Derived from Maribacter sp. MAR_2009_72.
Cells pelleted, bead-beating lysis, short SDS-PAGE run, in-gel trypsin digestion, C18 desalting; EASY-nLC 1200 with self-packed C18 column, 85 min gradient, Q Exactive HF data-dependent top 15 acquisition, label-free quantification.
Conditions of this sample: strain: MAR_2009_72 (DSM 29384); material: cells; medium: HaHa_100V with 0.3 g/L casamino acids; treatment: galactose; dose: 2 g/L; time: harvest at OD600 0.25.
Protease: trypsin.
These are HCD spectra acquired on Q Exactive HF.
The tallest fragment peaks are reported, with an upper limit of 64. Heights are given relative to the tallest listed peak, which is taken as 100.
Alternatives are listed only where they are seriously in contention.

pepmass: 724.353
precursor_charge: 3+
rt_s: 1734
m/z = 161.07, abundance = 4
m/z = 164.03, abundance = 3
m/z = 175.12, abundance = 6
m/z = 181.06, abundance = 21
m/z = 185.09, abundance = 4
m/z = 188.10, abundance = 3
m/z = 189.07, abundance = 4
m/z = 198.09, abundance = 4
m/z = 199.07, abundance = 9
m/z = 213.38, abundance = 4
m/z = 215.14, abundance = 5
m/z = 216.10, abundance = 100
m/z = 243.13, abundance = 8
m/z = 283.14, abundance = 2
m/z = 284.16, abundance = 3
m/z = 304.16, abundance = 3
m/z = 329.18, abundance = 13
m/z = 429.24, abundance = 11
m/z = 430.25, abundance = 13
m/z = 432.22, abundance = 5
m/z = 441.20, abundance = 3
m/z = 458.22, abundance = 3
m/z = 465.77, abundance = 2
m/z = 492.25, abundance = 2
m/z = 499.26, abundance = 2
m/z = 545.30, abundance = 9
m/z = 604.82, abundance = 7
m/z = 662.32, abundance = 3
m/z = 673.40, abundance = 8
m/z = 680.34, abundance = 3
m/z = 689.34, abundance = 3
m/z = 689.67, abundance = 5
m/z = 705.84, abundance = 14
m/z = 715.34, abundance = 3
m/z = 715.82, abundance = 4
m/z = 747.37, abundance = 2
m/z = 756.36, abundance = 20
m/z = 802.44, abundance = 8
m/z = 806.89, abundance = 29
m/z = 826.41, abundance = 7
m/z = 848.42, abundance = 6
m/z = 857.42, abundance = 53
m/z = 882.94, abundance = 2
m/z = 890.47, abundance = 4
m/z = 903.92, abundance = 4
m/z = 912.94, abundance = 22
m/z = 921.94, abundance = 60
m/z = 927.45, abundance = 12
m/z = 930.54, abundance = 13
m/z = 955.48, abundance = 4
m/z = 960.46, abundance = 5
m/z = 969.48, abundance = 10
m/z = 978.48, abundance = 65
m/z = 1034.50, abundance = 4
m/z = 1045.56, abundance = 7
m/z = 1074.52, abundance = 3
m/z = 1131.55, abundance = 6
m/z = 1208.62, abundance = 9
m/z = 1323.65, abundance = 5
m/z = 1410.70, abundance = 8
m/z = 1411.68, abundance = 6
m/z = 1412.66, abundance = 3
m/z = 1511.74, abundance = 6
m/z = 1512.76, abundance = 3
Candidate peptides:
1. SQIETTTSDYDKEKLQER (confidence 0.99)
PTMs: none
Monoisotopic mass: 2170.0390 Da
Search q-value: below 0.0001
Observed mass: 2170.037 Da
Order not fixed by the main ion series: S1-Q2
Annotated peaks: y1+ (175.12), a2+ (188.10), b2-H2O+ (198.09), b2-NH3+ (199.07), internal-IE-CO (215.14), b2+ (216.10), internal-IE (243.13), y2+ (304.16), b3+ (329.18), y3+ (432.22), b4-NH3+ (441.20), b4+ (458.22), y7++ (465.77), y4+ (545.30), y9++ (604.82), y10++ (662.32), y5+ (673.40), y11++ (705.84), y12-H2O++ (747.37), y12++ (756.36), y6+ (802.44), y13++ (806.89), y14-H2O++ (848.42), y14++ (857.42), y15-H2O++ (912.94), y15++ (921.94), y7+ (930.54), y16-H2O++ (969.48), y16++ (978.48), y8+ (1045.56), y9+ (1208.62), y10+ (1323.65), y11+ (1410.70), y12+ (1511.74)
Probable co-eluting peptide: GMEGFTTPETHNK, charge 2, m/z 724.82; its peaks: b2+ (189.07), y4+ (499.26), y7+ (826.41), y8+ (927.45), y9+ (1074.52), y10+ (1131.55)